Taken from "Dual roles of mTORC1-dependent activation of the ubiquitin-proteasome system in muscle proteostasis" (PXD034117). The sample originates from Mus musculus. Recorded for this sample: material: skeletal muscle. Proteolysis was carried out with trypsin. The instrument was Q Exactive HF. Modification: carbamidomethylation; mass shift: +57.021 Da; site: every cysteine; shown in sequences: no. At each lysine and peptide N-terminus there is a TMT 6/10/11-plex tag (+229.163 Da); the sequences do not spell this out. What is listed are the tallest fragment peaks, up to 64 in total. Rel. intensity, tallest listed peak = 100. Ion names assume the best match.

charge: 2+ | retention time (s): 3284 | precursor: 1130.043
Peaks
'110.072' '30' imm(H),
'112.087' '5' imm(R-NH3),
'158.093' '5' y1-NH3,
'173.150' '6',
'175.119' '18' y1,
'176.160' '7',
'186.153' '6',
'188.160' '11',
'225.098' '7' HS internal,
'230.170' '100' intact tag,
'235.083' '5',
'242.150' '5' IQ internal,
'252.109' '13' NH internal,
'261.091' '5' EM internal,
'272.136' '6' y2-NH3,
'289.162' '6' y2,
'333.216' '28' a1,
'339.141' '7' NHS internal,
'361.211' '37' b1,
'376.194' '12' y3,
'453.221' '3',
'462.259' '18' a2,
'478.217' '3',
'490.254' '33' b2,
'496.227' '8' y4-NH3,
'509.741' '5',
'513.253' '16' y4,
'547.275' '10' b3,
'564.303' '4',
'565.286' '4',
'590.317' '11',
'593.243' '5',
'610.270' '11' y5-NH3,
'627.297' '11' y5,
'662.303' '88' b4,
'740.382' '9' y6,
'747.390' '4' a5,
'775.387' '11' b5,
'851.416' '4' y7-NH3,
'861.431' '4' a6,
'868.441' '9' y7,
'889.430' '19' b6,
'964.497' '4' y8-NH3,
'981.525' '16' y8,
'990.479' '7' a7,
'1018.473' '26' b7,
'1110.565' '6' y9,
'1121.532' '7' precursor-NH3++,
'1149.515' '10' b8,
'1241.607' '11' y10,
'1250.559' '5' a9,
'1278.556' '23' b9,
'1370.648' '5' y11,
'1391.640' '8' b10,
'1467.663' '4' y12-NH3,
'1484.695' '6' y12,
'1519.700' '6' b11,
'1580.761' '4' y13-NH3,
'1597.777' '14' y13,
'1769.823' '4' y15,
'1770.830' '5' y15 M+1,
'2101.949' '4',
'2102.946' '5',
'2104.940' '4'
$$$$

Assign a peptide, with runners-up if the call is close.
* MEGDLNEMEIQLNHSNR, firm, 99%

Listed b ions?
b1, b2, b3, b4, b5, b6, b7, b8, b9, b10 and b11.